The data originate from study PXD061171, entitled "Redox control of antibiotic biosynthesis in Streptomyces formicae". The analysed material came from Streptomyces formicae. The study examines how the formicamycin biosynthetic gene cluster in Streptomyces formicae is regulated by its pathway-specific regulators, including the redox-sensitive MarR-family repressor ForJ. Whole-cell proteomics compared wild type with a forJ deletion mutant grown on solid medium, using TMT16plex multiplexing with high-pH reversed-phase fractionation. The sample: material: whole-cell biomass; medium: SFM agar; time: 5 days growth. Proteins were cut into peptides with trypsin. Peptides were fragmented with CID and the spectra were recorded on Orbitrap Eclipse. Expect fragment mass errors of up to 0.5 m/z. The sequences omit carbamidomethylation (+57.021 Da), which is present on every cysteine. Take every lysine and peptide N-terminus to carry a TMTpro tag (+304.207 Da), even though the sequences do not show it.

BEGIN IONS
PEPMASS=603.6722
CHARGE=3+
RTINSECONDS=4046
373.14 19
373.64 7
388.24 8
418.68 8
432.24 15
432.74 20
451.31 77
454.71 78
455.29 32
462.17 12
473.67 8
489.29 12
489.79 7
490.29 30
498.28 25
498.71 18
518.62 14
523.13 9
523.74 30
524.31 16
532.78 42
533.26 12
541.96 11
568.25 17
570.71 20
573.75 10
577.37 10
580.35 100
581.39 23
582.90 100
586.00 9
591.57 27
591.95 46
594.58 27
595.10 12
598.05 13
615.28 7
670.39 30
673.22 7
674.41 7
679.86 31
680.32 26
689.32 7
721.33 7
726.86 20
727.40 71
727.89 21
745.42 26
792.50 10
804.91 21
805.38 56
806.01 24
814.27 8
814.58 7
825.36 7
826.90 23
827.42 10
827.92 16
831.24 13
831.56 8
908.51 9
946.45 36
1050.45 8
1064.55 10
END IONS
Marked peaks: 580.35 y2; 454.71 b6^2+; 451.31 y1; 727.40 y3; 532.78 y6^2+; 679.86 b10^2+; 745.42 b5; 498.28 b7^2+; 581.39 y2 iso1; 373.14 b5^2+; 568.25 y7^2+; 489.29 b7-18^2+; 541.96 b8^2+; 1064.55 y6; 908.51 b6; 674.41 b4; 814.58 y4; 615.28 b9^2+
Ranking:
#1 VAAQAYSSFEK (confident)
Modifications: only the fixed ones
Calculated mass: 1807.9965 Da
Mass error: -1.0 ppm
Matched intensity: 39%
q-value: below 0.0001
From protein: Iron-sulfur cluster assembly protein SufD (KY5_1845c, A0A291Q5V2)
Species: Streptomyces formicae
Precursor neutral mass: 1807.995 Da
Order not fixed by the main ion series: V1-Q4